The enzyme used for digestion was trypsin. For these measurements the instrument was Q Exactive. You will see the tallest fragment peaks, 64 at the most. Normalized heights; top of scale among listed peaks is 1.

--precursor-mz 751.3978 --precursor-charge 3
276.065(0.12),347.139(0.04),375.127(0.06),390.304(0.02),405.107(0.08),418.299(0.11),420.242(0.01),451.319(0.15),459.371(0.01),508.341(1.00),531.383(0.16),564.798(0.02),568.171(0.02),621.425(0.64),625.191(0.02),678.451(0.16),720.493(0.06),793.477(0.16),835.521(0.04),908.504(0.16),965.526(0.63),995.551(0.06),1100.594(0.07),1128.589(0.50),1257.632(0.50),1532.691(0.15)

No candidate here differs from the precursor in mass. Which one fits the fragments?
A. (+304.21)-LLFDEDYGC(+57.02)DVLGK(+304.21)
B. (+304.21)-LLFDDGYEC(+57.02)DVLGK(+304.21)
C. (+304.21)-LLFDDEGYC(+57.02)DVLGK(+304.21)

It is B, (+304.21)-LLFDDGYEC(+57.02)DVLGK(+304.21). In terms of matched b and y ions, the counts are 12 for A, 15 for B and 13 for C.

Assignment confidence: 0.99
Peak identities: {"451.319": "y1", "508.341": "y2", "621.425": "y3", "720.493": "y4", "835.521": "y5", "995.551": "y6", "418.299": "b1", "531.383": "b2", "678.451": "b3", "793.477": "b4", "908.504": "b5", "965.526": "b6", "1128.589": "b7", "1257.632": "b8", "1532.691": "b10", "390.304": "a1", "1100.594": "a7", "276.065": "internal C(+57.02)D", "405.107": "internal EC(+57.02)D", "568.171": "internal YEC(+57.02)D"}